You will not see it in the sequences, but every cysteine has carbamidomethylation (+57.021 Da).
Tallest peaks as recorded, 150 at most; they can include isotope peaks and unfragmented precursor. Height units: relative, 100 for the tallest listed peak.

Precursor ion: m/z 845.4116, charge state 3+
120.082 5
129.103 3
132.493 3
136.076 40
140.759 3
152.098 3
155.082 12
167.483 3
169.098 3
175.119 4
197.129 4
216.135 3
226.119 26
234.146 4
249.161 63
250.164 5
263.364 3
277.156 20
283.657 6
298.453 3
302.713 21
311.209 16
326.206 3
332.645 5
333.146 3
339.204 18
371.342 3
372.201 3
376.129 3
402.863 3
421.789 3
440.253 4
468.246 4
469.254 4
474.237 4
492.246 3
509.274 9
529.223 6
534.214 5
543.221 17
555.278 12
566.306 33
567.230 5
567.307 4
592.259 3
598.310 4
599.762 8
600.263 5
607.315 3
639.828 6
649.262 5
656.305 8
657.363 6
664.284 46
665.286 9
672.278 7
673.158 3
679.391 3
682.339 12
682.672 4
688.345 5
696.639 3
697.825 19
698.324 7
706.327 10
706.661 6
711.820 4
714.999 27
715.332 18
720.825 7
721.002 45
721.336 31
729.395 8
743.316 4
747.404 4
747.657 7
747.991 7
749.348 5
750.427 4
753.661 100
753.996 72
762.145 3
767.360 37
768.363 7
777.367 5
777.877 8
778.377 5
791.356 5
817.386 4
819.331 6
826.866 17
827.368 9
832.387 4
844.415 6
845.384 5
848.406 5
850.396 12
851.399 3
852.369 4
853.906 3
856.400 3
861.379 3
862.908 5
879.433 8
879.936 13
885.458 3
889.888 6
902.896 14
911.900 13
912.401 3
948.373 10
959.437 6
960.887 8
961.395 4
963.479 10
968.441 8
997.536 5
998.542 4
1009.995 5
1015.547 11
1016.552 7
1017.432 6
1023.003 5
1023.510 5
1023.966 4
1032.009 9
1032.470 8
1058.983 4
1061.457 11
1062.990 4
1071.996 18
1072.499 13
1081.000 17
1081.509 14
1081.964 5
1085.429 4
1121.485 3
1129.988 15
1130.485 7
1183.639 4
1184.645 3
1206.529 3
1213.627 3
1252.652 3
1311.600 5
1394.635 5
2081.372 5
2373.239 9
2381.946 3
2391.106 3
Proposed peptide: FPEGLITGSLPASCQQALPPGS(ph)AR - high, 90%
Matched intensity: 14% | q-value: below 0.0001 | Precursor neutral mass: 2533.213 Da | Residues the ladder does not order: F1-I6, T7-L10, S13-Q16, P20-A23
Interpreted peaks: 120.082 imm(F), 175.119 y_1, 283.657 y_6-98^2+, 332.645 y_6^2+, 333.146 y_6^2+ isotope, 372.201 y_4-98, 469.254 y_5-98, 566.306 y_6-98, 567.230 y_5, 567.307 y_6-98 isotope, 657.363 b_6, 664.284 y_6, 665.286 y_6 isotope, 679.391 y_7-98, 711.820 y_13^2+, 750.427 y_8-98, 777.367 y_7, 848.406 y_8, 959.437 y_9-17, 997.536 b_10-18, 998.542 b_10-18 isotope, 1015.547 b_10, 1016.552 b_10 isotope, 1183.639 b_12, 1184.645 b_12 isotope, 1252.652 b_13-18

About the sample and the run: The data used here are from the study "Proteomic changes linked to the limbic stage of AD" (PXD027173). Material from Homo sapiens was analysed. Sample conditions: material: brain tissue, perirhinal cortex; clinical group: Alzheimer's disease (Braak stage III-IV); extract: Fe(III)-IMAC phosphopeptide enrichment. Digestion: trypsin. Mass spectrometer Q Exactive HF, fragmentation HCD.